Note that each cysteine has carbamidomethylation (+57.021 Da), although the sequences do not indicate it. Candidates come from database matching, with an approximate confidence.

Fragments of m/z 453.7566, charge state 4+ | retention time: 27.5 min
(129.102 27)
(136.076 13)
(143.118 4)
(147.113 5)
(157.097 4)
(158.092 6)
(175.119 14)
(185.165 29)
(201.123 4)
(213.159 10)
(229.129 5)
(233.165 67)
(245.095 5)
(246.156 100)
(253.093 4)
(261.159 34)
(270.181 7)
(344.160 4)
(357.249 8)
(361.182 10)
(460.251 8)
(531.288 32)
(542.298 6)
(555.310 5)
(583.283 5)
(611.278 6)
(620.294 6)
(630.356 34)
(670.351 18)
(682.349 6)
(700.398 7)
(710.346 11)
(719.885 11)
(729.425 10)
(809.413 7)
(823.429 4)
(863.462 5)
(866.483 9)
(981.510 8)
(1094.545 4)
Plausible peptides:
- LFLVTEKDHVVAVDAR (prob. 99%)
Modified residues: none; Chemical formula: C82H134N22O24; Share of listed intensity explained: 77%; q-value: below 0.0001; Species: Aliivibrio salmonicida; Residues the ladder does not order: L1-F2, T5-E6
Assignments: 175.119: y1 +R, 246.156: y2 +A, 361.182: y3 +D, 460.251: y4 +V, 531.288: y5 +A, 630.356: y6 +V, 729.425: y7 +V, 866.483: y8 +H, 981.510: y9 +D, 555.310: y10 2+ +K, 670.351: y12 2+ +TE, 719.885: y13 2+ +V, 261.159: b2 +LF, 542.298: b9 2+, 158.092: y1-NH3, 229.129: y2-NH3, 344.160: y3-NH3, 233.165: a2, 185.165: int(LV-CO), 201.123: int(VT), 213.159: int(LV), 253.093: int(DH), 270.181: int(VVA)

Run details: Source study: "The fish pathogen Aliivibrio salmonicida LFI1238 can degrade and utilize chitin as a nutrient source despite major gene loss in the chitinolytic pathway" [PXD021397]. The sample was obtained from Aliivibrio salmonicida LFI1238. Experimental condition: strain: LFI1238; medium: minimal medium with 1% beta-chitin as sole carbon source; time: mid-exponential phase. The protease here was trypsin. Which instrument and fragmentation? Q Exactive and HCD.